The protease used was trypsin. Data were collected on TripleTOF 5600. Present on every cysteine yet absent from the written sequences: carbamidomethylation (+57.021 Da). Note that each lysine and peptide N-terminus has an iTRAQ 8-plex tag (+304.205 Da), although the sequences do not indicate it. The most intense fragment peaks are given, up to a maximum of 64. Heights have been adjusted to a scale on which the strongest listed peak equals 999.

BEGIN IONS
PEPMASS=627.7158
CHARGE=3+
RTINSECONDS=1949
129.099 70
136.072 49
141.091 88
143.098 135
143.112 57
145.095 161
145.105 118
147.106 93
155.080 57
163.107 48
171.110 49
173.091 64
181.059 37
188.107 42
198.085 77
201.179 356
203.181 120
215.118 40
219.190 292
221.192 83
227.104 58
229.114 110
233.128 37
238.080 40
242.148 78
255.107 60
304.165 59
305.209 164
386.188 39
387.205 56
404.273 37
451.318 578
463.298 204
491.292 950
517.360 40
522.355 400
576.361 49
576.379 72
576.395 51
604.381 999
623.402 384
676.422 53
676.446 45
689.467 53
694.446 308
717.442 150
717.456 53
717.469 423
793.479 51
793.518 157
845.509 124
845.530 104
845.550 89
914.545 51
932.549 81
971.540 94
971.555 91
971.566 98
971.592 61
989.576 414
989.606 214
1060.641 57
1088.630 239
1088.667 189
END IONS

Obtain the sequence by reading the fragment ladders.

The neutral mass is 1880.126 Da for the 3+ precursor at m/z 627.7158.

y fragments, read from the C-terminus, starting with one water and one proton (19.018):
y1 451.318: +432.300 = K(+304.21)
y2 522.355: +71.037 = A
y3 623.402: +101.047 = T
y4 694.446: +71.044 = A
y5 793.518: +99.072 = V
Remainder from the last y ion to MH+: 1087.61 = residues not identified by this step

b-ion series, N-terminus onward, starting at 1.007 (a proton):
b1 491.292: +490.285 = W with the terminal +304.21
b2 604.381: +113.089 = L/I
b3 717.456: +113.075 = L/I
b4 845.509: +128.053 = Q
b5 932.549: +87.040 = S
b6 989.576: +57.027 = G
b7 1088.630: +99.054 = V

Record: peptide WILQSGVVATAK, matched; mass 1880.134 Da, calculated. The masses do not tell L from I, so that choice is not read from the ladders.

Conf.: 99%
Peak labels:
155.080	int AT-H2O
173.091	int AT
242.148	int LQ
451.318	y1
463.298	a1
491.292	b1
522.355	y2
576.379	a2
604.381	b2
623.402	y3
676.422	y4-H2O
689.467	a3
694.446	y4
717.456	b3
793.518	y5
845.509	b4
914.545	b5-H2O
932.549	b5
971.566	b6-H2O
989.576	b6
1060.641	a7
1088.630	b7